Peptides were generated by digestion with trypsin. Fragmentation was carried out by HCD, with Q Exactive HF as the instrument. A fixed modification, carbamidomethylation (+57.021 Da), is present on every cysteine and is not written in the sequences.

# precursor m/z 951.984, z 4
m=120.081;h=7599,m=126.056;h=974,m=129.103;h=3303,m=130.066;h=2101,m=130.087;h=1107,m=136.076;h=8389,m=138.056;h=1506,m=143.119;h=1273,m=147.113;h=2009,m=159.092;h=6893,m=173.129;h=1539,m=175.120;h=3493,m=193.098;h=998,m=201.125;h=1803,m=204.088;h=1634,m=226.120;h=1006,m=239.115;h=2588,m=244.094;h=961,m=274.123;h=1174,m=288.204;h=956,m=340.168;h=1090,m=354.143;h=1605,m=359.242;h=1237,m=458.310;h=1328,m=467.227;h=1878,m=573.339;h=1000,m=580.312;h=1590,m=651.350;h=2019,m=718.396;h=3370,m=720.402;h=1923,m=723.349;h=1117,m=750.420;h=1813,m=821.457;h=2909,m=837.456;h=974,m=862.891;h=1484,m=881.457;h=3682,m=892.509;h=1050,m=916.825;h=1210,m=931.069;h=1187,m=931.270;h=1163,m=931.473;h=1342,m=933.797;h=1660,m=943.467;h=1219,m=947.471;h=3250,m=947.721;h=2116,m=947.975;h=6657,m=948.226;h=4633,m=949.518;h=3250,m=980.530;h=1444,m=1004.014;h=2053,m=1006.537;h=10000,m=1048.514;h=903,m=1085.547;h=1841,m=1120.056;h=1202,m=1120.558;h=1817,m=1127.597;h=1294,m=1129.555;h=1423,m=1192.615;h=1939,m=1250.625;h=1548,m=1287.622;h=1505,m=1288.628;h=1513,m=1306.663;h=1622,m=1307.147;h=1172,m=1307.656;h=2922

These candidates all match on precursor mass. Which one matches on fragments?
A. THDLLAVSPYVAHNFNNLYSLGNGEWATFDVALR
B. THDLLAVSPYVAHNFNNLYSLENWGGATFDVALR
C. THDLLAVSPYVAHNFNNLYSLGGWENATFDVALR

B

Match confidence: high
Annotation:
1006.537 → y10+
136.076 → Y immonium
120.081 → F immonium
159.092 → W immonium
947.975 → y17-NH3++
175.120 → y1+
947.471 → b17++
949.518 → y9+
1307.656 → b23++ iso1
821.457 → y7+
239.115 → b2+
947.721 → parent-NH3++++
1004.014 → b18++
651.350 → b6+
1192.615 → y11+
720.402 → y6+
467.227 → b4+
1085.547 → b19++
1120.558 → b20-NH3++
750.420 → b7+
201.125 → int SL
933.797 → b24+++
1306.663 → y12+
354.143 → b3+
580.312 → b5+
173.129 → int SL-CO
458.310 → y4+
359.242 → y3+
1120.056 → b20-H2O++
1307.147 → b23++
573.339 → y5+
837.456 → b8+
244.094 → int EN
288.204 → y2+